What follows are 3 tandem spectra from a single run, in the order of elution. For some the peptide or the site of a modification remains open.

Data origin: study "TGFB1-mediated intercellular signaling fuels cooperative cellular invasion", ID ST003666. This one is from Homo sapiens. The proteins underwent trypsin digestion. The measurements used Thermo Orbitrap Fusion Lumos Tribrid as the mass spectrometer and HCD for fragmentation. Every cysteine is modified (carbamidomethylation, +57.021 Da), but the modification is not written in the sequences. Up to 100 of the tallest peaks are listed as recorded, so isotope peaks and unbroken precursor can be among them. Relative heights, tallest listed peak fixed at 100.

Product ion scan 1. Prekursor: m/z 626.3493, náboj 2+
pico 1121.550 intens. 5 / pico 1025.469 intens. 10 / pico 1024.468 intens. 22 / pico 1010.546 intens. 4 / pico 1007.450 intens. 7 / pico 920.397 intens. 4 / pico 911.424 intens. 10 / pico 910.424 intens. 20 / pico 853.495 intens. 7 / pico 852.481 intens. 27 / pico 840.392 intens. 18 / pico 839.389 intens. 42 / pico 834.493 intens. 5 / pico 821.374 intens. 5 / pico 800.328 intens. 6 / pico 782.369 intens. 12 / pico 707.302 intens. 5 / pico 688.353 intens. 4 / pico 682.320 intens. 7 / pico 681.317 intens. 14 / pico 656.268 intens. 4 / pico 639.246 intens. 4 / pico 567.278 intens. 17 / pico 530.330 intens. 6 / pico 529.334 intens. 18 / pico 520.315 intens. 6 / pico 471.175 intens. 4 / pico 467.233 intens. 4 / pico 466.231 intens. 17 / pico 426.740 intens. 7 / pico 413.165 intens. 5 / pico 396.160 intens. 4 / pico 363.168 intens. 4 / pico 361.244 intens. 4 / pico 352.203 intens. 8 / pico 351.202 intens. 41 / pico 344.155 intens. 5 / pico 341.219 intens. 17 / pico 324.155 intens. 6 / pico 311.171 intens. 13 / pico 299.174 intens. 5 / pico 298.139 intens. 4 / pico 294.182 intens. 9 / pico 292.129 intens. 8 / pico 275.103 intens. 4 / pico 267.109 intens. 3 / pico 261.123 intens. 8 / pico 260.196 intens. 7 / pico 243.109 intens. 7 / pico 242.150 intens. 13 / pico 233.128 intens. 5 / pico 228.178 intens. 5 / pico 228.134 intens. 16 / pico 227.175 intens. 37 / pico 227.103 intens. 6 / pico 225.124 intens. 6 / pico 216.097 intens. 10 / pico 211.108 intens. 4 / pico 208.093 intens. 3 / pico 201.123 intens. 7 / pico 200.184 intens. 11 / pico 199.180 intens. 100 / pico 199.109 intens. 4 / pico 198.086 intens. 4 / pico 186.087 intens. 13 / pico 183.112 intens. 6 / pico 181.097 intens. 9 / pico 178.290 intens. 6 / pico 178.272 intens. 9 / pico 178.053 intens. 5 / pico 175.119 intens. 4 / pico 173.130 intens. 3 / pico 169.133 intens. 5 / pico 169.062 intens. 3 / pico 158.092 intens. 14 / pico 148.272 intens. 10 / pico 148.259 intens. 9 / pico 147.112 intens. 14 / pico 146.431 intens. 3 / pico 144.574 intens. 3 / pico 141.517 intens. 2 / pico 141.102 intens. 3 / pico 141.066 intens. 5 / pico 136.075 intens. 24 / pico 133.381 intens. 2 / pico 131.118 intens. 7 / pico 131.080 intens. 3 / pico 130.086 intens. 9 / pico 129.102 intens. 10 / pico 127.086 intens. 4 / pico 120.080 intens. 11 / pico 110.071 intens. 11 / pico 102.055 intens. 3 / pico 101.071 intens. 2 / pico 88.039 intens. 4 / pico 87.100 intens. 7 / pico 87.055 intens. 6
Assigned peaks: y8 at 852.481 | y5 at 529.334 | y1 at 147.112 | b3-H2O at 311.171 | b2 at 242.150 | y1-H2O at 129.102 | y1-NH3 at 130.086 | y8^2+ at 426.740 | y2 at 260.196 | b2-NH3 at 225.124 | y10 at 1010.546 | y3 at 361.244 | E immonium at 102.055 | Q immonium at 101.071
Call: IQSAPPEPATLK 85%
Modified residues: none; Formula: C56H94N14O18; Monoisotopic mass: 1250.6871 Da; Order not fixed by the main ion series: I1-Q2, S3-A4, P5-E7, P8-A9

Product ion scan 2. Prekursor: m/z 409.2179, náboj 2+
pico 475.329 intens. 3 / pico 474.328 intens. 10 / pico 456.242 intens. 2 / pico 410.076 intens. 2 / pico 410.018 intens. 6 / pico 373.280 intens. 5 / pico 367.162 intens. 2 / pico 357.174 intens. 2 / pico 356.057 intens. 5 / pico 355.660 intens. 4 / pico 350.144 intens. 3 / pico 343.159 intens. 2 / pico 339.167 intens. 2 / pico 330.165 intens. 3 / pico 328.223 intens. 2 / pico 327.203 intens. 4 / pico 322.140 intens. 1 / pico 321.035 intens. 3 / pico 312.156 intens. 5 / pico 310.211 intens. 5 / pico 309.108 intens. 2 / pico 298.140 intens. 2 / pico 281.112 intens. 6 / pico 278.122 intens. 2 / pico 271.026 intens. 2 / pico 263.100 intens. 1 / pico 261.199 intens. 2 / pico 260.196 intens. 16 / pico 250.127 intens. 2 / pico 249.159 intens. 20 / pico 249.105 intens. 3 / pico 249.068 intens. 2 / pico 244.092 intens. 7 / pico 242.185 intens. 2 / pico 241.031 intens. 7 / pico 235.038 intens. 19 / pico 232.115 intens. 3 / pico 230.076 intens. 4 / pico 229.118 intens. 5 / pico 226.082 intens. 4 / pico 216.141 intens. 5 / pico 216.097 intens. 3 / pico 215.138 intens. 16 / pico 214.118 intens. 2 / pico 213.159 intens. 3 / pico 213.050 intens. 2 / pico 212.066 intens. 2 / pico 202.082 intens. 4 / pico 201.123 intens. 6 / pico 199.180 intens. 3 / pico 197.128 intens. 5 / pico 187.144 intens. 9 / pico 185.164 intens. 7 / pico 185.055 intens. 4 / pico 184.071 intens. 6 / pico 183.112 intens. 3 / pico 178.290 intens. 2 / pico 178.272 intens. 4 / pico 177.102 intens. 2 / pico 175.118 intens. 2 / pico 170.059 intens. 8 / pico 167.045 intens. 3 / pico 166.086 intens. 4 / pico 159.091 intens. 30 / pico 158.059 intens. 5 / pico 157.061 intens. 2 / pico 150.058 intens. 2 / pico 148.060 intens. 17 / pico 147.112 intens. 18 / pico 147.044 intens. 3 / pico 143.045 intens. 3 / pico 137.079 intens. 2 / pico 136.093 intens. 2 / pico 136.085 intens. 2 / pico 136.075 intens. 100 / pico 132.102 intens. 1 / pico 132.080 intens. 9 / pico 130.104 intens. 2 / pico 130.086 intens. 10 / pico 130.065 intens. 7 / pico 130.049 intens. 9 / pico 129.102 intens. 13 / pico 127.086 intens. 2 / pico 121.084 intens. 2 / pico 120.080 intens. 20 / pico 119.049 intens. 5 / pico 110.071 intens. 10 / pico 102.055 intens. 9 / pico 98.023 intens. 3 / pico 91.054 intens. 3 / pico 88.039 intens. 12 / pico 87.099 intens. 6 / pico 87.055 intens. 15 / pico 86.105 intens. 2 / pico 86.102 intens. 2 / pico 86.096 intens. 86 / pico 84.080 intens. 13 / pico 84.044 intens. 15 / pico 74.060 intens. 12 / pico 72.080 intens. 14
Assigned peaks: -
Call: not identified

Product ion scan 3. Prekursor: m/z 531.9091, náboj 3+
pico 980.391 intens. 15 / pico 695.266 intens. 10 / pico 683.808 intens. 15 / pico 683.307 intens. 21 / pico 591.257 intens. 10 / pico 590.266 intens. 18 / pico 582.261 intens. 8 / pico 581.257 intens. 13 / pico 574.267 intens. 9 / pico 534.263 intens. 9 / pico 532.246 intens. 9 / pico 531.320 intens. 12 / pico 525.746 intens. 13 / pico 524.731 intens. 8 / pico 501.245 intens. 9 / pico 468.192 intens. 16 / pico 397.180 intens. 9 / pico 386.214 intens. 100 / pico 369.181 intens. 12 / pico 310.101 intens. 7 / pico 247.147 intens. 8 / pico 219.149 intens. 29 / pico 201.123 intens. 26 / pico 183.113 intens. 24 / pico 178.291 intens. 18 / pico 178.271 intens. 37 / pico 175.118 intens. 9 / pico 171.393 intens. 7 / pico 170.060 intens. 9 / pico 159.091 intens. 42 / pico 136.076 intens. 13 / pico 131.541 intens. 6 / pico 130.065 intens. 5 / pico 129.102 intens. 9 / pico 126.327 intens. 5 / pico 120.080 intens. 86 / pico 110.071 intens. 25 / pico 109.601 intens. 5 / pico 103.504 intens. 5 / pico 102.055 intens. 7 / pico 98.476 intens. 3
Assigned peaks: y3 at 386.214 | W immonium at 159.091 | a2 at 201.123 | y11^2+ at 683.307 | y10^2+ at 590.266 | b8 at 980.391 | y11^2+ isotope at 683.808 | y9^2+ at 525.746 | y10-H2O^2+ at 581.257 | b5 at 695.266 | y4 at 501.245 | y1 at 175.118 | a1 at 102.055
Call: EVWEELDGLDPNR plus a sodium ion in place of a proton (+21.982 Da), site not determined 90%